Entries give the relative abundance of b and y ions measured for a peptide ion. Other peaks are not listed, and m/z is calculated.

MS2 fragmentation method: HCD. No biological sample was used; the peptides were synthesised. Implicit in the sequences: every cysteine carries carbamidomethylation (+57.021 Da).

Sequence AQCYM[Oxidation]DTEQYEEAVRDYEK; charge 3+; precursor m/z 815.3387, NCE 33
147.113|32 (y1)
200.103|100 (b2)
276.155|12 (y2)
439.219|31 (y3)
505.251|5 (y8++)
554.246|13 (y4)
569.772|5 (y9++)
651.304|12 (y10++)
710.347|36 (y5)
715.333|11 (y11++)
779.855|14 (y12++)
809.415|20 (y6)
830.378|41 (y13++)
880.452|34 (y7)
887.892|58 (y14++)
961.410|45 (y15++)
1009.495|47 (y8)
1042.941|38 (y16++)
1138.537|59 (y9)
1301.601|60 (y10)
1429.659|29 (y11)
1558.702|20 (y12)
1659.750|15 (y13)
1774.777|11 (y14)

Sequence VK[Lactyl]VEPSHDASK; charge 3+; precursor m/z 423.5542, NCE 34
147.113|72 (y1)
234.145|85 (y2)
279.138|10 (y5++)
300.192|73 (b2)
305.182|20 (y3)
371.180|53 (y7++)
399.260|12 (b3)
420.209|31 (y4)
485.235|8 (y9++)
557.268|32 (y5)
644.300|37 (y6)
741.353|100 (y7)
870.395|20 (y8)

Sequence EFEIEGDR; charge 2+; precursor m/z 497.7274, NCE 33
175.119|49 (y1)
277.118|13 (b2)
290.146|3 (y2)
295.151|2 (y5++)
347.167|61 (y3)
406.161|3 (b3)
476.210|100 (y4)
589.294|67 (y5)
718.337|59 (y6)
865.405|12 (y7)

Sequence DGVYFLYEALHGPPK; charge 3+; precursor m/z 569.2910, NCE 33
147.113|22 (y1)
171.113|6 (y3++)
173.056|31 (b2)
244.166|16 (y2)
272.124|60 (b3)
341.218|51 (y3)
360.214|7 (y7++)
398.240|61 (y4)
424.735|5 (y8++)
435.187|6 (b4)
506.267|25 (y9++)
535.299|43 (y5)
562.809|21 (y10++)
636.343|25 (y11++)
648.383|19 (y6)
717.874|15 (y12++)
719.420|47 (y7)
780.380|5 (b14++)
848.462|71 (y8)
1011.526|100 (y9)
1124.610|51 (y10)
1271.678|6 (y11)

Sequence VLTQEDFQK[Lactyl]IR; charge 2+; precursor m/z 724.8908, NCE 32
175.119|82 (y1)
213.160|82 (b2)
288.203|35 (y2)
314.207|25 (b3)
382.227|5 (y5++)
439.740|2 (y6++)
442.266|9 (b4)
488.319|28 (y3)
568.291|4 (y8++)
616.378|37 (y4)
618.815|4 (y9++)
675.357|1 (y10++)
686.336|3 (b6)
763.446|36 (y5)
833.404|4 (b7)
878.473|73 (y6)
1007.516|100 (y7)
1135.574|35 (y8)
1161.579|2 (b9)
1236.622|76 (y9)
1349.706|6 (y10)

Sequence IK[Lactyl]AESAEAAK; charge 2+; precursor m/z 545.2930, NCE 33
147.113|10 (y1)
218.150|7 (y2)
289.187|14 (y3)
301.163|1 (b5++)
314.207|26 (b2)
385.245|6 (b3)
401.203|4 (b7++)
418.230|6 (y4)
488.751|18 (y9++)
576.299|15 (y6)
705.341|23 (y7)
776.378|100 (y8)
976.495|31 (y9)

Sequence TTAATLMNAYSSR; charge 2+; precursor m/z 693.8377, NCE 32
203.103|35 (b2)
262.151|9 (y2)
274.140|33 (b3)
345.177|22 (b4)
349.183|17 (y3)
414.687|1 (y7++)
446.225|11 (b5)
512.246|21 (y4)
521.753|1 (y9++)
557.271|1 (y10++)
559.309|2 (b6)
583.283|21 (y5)
592.790|1 (y11++)
697.326|50 (y6)
804.392|1 (b8)
828.367|100 (y7)
875.429|2 (b9)
941.451|62 (y8)
1042.499|79 (y9)
1113.536|46 (y10)
1125.525|1 (b11)
1184.573|37 (y11)
1212.557|1 (b12)
1285.620|1 (y12)

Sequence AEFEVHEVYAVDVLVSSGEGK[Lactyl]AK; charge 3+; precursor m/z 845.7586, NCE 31
147.113|70 (y1)
201.087|12 (b2)
218.150|54 (y2)
348.155|6 (b3)
418.211|5 (y8++)
418.266|9 (y3)
471.222|2 (b8++)
475.287|6 (y4)
552.753|19 (b9++)
576.266|29 (b5)
588.272|19 (b10++)
604.330|18 (y5)
631.335|24 (y12++)
637.806|21 (b11++)
661.352|39 (y6)
695.320|25 (b12++)
716.388|2 (y14++)
748.384|47 (y7)
801.396|1 (b14++)
835.416|100 (y8)
842.368|20 (b7)
850.930|11 (b15++)
934.484|51 (y9)
1047.568|27 (y10)
1094.560|7 (y20++)
1104.500|50 (b9)
1146.636|1 (y11)
1159.563|3 (b21++)
1175.537|10 (b10)
1360.732|1 (y13)
1389.632|22 (b12)
1488.701|16 (b13)
1700.853|3 (b15)

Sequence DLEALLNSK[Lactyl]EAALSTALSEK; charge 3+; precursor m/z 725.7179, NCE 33
147.113|8 (y1)
229.118|57 (b2)
276.155|7 (y2)
358.161|46 (b3)
363.187|37 (y3)
368.198|1 (y7++)
424.740|1 (y8++)
429.198|56 (b4)
476.271|19 (y4)
542.282|39 (b5)
547.309|20 (y5)
593.304|1 (b10++)
628.822|1 (b11++)
648.356|30 (y6)
655.366|17 (b6)
660.356|2 (y12++)
664.341|1 (b12++)
703.872|1 (y13++)
735.388|100 (y7)
769.409|4 (b7)
817.436|1 (y15++)
848.472|61 (y8)
856.441|6 (b8)
919.509|49 (y9)
990.547|47 (y10)
1056.557|3 (b9)
1119.589|41 (y11)
1185.600|4 (b10)
1256.637|3 (b11)
1319.705|7 (y12)
1327.674|2 (b12)
1406.737|7 (y13)
1520.780|6 (y14)

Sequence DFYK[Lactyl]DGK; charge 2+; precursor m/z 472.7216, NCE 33
147.113|61 (y1)
204.134|60 (y2)
263.103|25 (b2)
319.161|56 (y3)
341.674|6 (y5++)
371.158|9 (b5++)
519.277|65 (y4)
682.341|100 (y5)

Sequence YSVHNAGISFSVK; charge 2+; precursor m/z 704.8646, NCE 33
147.113|100 (y1)
246.181|21 (y2)
251.103|13 (b2)
333.213|25 (y3)
465.227|5 (b9++)
480.282|10 (y4)
487.230|18 (b4)
530.283|86 (y10++)
567.314|22 (y5)
579.817|10 (y11++)
601.273|13 (b5)
623.333|9 (y12++)
680.398|8 (y6)
729.331|15 (b7)
737.419|28 (y7)
808.456|31 (y8)
842.416|18 (b8)
922.499|68 (y9)
929.448|14 (b9)
1059.558|30 (y10)
1158.627|7 (y11)
1163.548|12 (b11)
1262.616|5 (b12)

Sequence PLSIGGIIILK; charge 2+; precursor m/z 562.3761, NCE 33
147.113|16 (y1)
211.144|51 (b2)
260.197|18 (y2)
298.176|35 (b3)
373.281|23 (y3)
411.260|3 (b4)
486.365|12 (y4)
525.303|4 (b6)
638.387|16 (b7)
656.471|4 (y6)
713.492|48 (y7)
751.471|10 (b8)
826.576|16 (y8)
913.608|100 (y9)
1026.692|28 (y10)

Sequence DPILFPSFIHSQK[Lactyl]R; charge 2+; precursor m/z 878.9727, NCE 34
175.119|8 (y1)
213.087|10 (b2)
326.171|45 (b3)
375.235|1 (y2)
439.255|23 (b4)
494.272|1 (y7++)
503.294|2 (y3)
537.788|1 (y8++)
586.315|18 (y9++)
586.324|18 (b5)
590.326|7 (y4)
659.849|5 (y10++)
716.391|1 (y11++)
727.385|11 (y5)
821.459|1 (y13++)
840.469|5 (y6)
987.537|3 (y7)
1074.569|7 (y8)
1171.622|100 (y9)
1254.652|1 (b11)
1318.690|35 (y10)
1431.774|16 (y11)
1544.858|2 (y12)

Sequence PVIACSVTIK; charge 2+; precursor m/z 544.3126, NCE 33
147.113|29 (y1)
197.128|87 (b2)
260.197|10 (y2)
310.213|16 (b3)
361.245|21 (y3)
381.250|5 (b4)
460.313|5 (y4)
541.280|2 (b5)
547.345|9 (y5)
628.312|3 (b6)
707.376|23 (y6)
727.381|5 (b7)
778.413|62 (y7)
828.428|1 (b8)
891.497|100 (y8)
990.565|23 (y9)